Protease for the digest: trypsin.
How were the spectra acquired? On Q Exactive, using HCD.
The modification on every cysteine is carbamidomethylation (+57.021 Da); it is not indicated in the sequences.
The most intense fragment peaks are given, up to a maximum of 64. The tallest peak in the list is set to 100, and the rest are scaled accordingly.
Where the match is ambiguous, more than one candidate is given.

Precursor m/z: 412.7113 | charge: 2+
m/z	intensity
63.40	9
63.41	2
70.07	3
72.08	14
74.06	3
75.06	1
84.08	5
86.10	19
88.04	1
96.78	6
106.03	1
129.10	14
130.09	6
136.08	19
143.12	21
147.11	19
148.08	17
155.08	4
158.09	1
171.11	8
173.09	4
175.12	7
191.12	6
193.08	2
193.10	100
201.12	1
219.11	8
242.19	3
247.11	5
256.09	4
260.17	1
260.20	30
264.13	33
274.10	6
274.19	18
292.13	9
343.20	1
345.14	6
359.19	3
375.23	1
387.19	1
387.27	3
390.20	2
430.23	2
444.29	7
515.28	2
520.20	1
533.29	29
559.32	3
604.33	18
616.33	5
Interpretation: unassigned
Measured neutral mass: 823.408 Da